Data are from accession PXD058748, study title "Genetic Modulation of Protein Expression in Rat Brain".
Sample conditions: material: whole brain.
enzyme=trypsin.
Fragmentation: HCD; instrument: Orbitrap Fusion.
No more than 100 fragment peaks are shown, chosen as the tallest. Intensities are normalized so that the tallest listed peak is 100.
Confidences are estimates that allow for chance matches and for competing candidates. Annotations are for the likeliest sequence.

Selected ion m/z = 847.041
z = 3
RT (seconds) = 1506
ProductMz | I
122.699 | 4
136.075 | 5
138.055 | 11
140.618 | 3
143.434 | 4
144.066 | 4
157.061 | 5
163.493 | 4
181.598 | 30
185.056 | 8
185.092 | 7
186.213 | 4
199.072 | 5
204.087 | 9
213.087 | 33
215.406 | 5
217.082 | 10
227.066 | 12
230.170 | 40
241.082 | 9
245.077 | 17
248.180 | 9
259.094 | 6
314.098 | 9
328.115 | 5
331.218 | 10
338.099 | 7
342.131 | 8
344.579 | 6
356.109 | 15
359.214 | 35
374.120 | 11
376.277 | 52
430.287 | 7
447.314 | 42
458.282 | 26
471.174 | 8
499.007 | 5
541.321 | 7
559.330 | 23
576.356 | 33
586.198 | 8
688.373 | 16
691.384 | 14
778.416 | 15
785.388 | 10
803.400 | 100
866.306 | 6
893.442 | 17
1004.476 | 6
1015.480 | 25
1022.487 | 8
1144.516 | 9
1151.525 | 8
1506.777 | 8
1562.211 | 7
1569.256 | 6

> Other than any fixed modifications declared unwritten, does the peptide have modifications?
Yes. On the peptide: a TMT 6/10/11-plex tag on the N-terminus and a TMT 6/10/11-plex tag on K18.

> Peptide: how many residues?
The peptide has 18 residues.

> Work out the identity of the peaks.
internal DP-CO = 185.092, internal DP = 213.087, internal ED-CO = 217.082, internal ED-H2O = 227.066, cleaved tag = 230.170, internal EE-H2O = 241.082, internal ED = 245.077, internal EE = 259.094, internal DPD = 328.115, a1 = 331.218, internal EDP = 342.131, internal DEE-H2O = 356.109, b1 = 359.214, internal DEE = 374.120, y1 = 376.277, a2 = 430.287, y2 = 447.314, b2 = 458.282, internal PDEE = 471.174, b3-H2O = 541.321, b3 = 559.330, y3 = 576.356, internal PDEED = 586.198, b4 = 688.373, y4 = 691.384, y5 = 778.416, b5-H2O = 785.388, b5 = 803.400, y6 = 893.442, y7-H2O = 1004.476, b7 = 1015.480, y7 = 1022.487, b8 = 1144.516, y8 = 1151.525

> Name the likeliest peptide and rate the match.
1. (tmt)-EVTEDPDEEDEEDSDEAK(tmt) (prob. 99%)

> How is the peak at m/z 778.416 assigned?
At m/z 778.416: y5, corresponding to the last 5 residues (SDEAK), charge 1+.

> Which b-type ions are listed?
b1, b2, b3, b4, b5, b7 and b8.

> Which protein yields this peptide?
CCAAT/enhancer-binding protein zeta (Cebpz, D3ZNU1), residues 20 to 37.